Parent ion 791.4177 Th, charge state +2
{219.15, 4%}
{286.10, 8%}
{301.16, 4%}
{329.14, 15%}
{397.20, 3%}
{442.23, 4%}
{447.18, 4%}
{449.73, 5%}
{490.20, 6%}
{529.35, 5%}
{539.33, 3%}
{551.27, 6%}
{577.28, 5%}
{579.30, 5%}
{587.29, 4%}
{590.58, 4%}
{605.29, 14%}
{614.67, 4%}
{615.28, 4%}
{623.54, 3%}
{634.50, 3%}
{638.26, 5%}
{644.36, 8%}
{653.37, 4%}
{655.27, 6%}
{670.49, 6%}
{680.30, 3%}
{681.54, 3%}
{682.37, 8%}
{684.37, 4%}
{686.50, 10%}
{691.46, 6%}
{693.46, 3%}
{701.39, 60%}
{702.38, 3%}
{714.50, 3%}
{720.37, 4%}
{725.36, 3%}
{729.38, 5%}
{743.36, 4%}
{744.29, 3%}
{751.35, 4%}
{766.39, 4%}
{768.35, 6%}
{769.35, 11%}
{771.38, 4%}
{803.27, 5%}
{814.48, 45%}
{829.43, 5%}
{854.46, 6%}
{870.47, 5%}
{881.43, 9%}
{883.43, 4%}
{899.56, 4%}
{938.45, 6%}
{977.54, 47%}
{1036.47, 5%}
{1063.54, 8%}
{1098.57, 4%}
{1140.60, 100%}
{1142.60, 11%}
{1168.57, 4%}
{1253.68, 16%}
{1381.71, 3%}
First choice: AEQIYYIGDLIQR
Match confidence: 0.99
Alternatives: nothing close
Chemical formula: C72H112N18O22; Monoisotopic mass: 1580.8199 Da; Mass error: +0.6 ppm; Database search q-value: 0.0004; Order taken from the database: A1-E2, L10-R13
Peaks accounted for: b3 = 329.14, b4 = 442.23, y4 = 529.35, b5-H2O = 587.29, b5 = 605.29, y5 = 644.36, y11-H2O^2 = 682.37, y6-NH3 = 684.37, y6 = 701.39, b6 = 768.35, y7 = 814.48, b7 = 881.43, b8 = 938.45, y8 = 977.54, b9-NH3 = 1036.47, y9 = 1140.60, y10 = 1253.68, y11 = 1381.71

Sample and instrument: The protease used was trypsin. Tandem mass spectra were obtained on timsTOF Pro.